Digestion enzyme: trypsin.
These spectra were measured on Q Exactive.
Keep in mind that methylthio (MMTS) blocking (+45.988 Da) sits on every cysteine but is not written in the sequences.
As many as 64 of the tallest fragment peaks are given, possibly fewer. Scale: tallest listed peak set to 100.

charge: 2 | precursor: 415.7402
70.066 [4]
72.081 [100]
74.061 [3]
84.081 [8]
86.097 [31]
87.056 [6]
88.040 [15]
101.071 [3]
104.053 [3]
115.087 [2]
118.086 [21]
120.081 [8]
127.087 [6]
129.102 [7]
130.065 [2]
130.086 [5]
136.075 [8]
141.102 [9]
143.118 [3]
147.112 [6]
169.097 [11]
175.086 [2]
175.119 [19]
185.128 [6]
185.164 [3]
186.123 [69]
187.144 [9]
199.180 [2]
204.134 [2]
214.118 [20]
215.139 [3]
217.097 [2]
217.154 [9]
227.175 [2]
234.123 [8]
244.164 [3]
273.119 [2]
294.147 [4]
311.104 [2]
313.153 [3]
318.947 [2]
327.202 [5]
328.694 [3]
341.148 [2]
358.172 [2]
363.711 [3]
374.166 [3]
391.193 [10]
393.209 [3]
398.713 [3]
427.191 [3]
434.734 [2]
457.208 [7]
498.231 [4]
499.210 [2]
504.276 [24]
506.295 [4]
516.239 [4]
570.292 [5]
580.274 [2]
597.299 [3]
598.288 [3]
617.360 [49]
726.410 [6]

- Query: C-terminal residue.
  R (arginine).

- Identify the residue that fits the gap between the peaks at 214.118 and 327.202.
  With a residue mass of 113.084, leucine or isoleucine (L/I) matches the gap of 113.084.

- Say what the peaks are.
  72.081 immonium V, 74.061 immonium T, 86.097 immonium L/I, 87.056 a1, 88.040 immonium D, 175.119 y1, 186.123 a2, 187.144 LT-CO internal, 199.180 LL-CO internal, 214.118 b2, 215.139 LT internal, 227.175 LL internal, 273.119 y2-NH3, 327.202 b3, 374.166 y3-NH3, 391.193 y3, 504.276 y4, 617.360 y5

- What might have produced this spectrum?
  NVLLTDR
Certainty: highly likely, 90%
Runners-up: none close

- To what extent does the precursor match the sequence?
  By calculation the m/z is 415.7402, which means an error of +0.1 ppm.

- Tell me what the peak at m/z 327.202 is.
  The peak at m/z 327.202 belongs to b3, i.e. the first 3 residues (NVL), charge 1+.

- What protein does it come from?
  Protein TMA108 (TMA108, P40462), residues 549 to 555.